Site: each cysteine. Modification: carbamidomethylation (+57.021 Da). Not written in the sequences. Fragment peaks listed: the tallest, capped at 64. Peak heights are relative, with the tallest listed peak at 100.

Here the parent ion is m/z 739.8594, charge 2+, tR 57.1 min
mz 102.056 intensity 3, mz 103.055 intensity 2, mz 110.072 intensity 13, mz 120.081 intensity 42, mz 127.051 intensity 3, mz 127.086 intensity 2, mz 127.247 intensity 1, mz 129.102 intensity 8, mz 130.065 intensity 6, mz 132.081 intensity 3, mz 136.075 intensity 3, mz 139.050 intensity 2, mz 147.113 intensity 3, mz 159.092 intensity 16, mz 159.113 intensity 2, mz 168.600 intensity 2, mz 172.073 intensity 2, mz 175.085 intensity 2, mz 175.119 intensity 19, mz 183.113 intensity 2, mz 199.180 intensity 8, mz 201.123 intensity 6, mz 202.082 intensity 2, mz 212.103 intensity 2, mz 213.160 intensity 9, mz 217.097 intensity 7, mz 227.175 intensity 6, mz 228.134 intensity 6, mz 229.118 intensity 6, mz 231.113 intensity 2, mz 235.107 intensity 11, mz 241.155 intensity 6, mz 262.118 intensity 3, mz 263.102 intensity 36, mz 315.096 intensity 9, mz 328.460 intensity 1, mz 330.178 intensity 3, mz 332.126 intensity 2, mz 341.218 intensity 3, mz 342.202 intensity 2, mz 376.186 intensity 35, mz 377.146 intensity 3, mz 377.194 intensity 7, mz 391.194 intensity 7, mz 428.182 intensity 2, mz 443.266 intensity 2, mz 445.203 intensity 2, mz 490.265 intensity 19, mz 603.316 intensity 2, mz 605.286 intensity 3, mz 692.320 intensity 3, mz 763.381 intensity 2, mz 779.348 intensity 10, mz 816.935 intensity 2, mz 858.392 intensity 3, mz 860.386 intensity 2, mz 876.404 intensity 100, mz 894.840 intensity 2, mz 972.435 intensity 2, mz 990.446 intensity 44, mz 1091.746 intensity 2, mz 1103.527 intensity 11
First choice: FDLLNPSSDVSER 99%
Precursor error: -0.4 ppm
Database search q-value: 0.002
From protein: Kinesin-like protein KIF11 (KIF11, P52732)
Position in protein: 169-181
Species: Homo sapiens
Precursor neutral mass: 1477.704 Da
Specificity: one end was not made by the enzyme
Residues the ladder does not order: F1-D2, S11-E12
Annotated peaks: 102.06 = imm E, 120.08 = imm F, 175.12 = y1, 199.18 = internal LL-CO, 201.12 = internal DL-CO, 212.10 = internal NP, 227.18 = internal LL, 228.13 = internal LN, 229.12 = internal DL, 235.11 = a2, 263.10 = b2, 341.22 = internal LLN, 342.20 = internal DLL, 376.19 = b3, 391.19 = y3, 490.27 = y4, 603.32 = b5, 605.29 = y5, 692.32 = y6, 779.35 = y7, 858.39 = y8-H2O, 876.40 = y8, 972.44 = b9-NH3, 990.45 = y9, 1103.53 = y10

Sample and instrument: The analysed material came from Homo sapiens. Peptides were generated by digestion with trypsin. Run on Q Exactive, fragmented with HCD.